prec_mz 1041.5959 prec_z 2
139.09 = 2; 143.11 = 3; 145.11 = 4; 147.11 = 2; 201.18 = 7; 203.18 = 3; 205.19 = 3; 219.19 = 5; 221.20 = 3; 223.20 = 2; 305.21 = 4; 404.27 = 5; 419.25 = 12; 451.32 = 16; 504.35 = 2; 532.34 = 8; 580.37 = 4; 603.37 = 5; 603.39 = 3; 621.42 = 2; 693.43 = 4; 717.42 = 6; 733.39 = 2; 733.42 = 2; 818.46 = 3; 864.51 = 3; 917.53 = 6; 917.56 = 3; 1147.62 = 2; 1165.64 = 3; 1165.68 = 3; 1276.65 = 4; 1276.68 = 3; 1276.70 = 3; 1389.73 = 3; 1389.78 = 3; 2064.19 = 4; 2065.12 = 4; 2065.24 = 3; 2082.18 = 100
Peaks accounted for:
m/z 451.32: y1
m/z 580.37: y2
m/z 693.43: y3
m/z 1165.68: y7
m/z 419.25: b1
m/z 532.34: b2
m/z 603.37: b3
m/z 717.42: b4
m/z 818.46: b5
m/z 917.53: b6
m/z 1147.62: b8
m/z 1276.68: b9
m/z 1389.73: b10
m/z 917.56: y5-H2O
m/z 504.35: a2
m/z 2082.18: parent
m/z 305.21: tag ion
Likeliest peptide: [iTRAQ8plex]-NLANTVTEEILEK[iTRAQ8plex] (99%)
Mods: an iTRAQ 8-plex tag on the N-terminus and an iTRAQ 8-plex tag on K13 | Elemental formula: C77[13C]14H156N22[15N]2O30 | Calculated monoisotopic mass: 2081.1830 Da | Matched intensity: 71% | From protein: Synaptotagmin binding cytoplasmic RNA interacting protein (SYNCRIP, A0ABI7Y5X3) | Location: 356-368 | Order not shown by the fragments: T7-E8

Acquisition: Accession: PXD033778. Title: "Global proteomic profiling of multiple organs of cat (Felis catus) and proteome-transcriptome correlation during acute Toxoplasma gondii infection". Sample source (organism): Felis catus. The sample: time: 7 days post-infection. The digesting enzyme was trypsin. For these measurements the instrument was TripleTOF 5600.